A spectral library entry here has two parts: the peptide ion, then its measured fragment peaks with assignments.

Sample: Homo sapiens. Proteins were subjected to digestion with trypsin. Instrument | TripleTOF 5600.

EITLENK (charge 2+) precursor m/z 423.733
mz 84.079 abund 12
mz 86.096 abund 48 "immonium L/I"
mz 120.078 abund 26
mz 129.066 abund 12
mz 129.102 abund 24 "y1-H2O"
mz 130.085 abund 20 "y1-NH3"
mz 147.113 abund 20 "y1"
mz 185.111 abund 12
mz 187.141 abund 18
mz 197.128 abund 70
mz 211.141 abund 12
mz 213.088 abund 12
mz 215.139 abund 92 "a2"
mz 219.115 abund 14
mz 225.126 abund 22 "b2-H2O"
mz 243.137 abund 24 "b2"
mz 244.127 abund 16 "y2-NH3"
mz 260.199 abund 16
mz 261.155 abund 52 "y2"
mz 270.118 abund 11
mz 288.089 abund 26
mz 302.674 abund 25 "y5²⁺"
mz 326.177 abund 42 "b3-H2O"
mz 359.196 abund 16
mz 371.219 abund 48
mz 371.238 abund 14
mz 372.189 abund 56 "y3-H2O"
mz 390.198 abund 100 "y3"
mz 393.249 abund 22
mz 397.159 abund 12
mz 405.717 abund 16
mz 414.742 abund 16
mz 416.256 abund 14
mz 421.241 abund 18
mz 428.256 abund 28
mz 436.212 abund 22
mz 446.265 abund 12
mz 456.171 abund 12
mz 458.235 abund 16
mz 481.175 abund 12
mz 494.565 abund 14
mz 498.196 abund 20
mz 500.280 abund 18
mz 503.265 abund 16
mz 503.290 abund 86 "y4"
mz 506.228 abund 13
mz 515.301 abund 16
mz 541.335 abund 38
mz 542.262 abund 12
mz 546.287 abund 12
mz 559.351 abund 12
mz 572.287 abund 14
mz 586.313 abund 12 "b5"
mz 587.315 abund 12 "y5-NH3"
mz 604.326 abund 94 "y5"
mz 604.343 abund 66
mz 628.377 abund 29
mz 656.361 abund 14
mz 662.370 abund 20
mz 674.372 abund 15
mz 699.403 abund 46 "y6-H2O"
mz 699.429 abund 18
mz 717.421 abund 14 "y6"
Confidence: almost certain, 99%

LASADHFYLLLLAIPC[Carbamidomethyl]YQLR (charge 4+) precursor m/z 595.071
mz 136.076 abund 6 "immonium Y"
mz 175.119 abund 17 "y1"
mz 185.128 abund 7 "b2"
mz 227.170 abund 7
mz 228.136 abund 12
mz 230.092 abund 12
mz 294.176 abund 10
mz 382.211 abund 7
mz 416.260 abund 10 "y3"
mz 418.714 abund 11 "y6²⁺"
mz 419.234 abund 7
mz 419.707 abund 7
mz 421.171 abund 7
mz 472.199 abund 7
mz 549.289 abund 7
mz 563.260 abund 8
mz 566.302 abund 13 "b10²⁺"
mz 570.345 abund 7
mz 579.317 abund 25 "y4"
mz 579.354 abund 12
mz 583.263 abund 8
mz 646.299 abund 7
mz 652.313 abund 13
mz 667.918 abund 12
mz 679.369 abund 18 "b12²⁺"
mz 713.337 abund 11
mz 723.327 abund 20
mz 739.347 abund 20 "y5"
mz 739.380 abund 10
mz 740.369 abund 12
mz 742.356 abund 17 "b7"
mz 787.448 abund 8
mz 806.992 abund 7
mz 826.413 abund 7
mz 834.423 abund 7
mz 836.377 abund 30
mz 836.415 abund 100 "y6"
mz 837.458 abund 13
mz 838.409 abund 15
mz 887.425 abund 7
mz 905.416 abund 30 "b8"
mz 914.447 abund 7
mz 937.477 abund 7
mz 990.506 abund 7
mz 1018.478 abund 20
mz 1018.522 abund 59
mz 1061.549 abund 7
mz 1131.562 abund 17 "b10"
mz 1131.611 abund 40
mz 1132.583 abund 32 "y19²⁺"
mz 1244.690 abund 41 "b11"
mz 1245.620 abund 8
Confidence: almost certain, 99%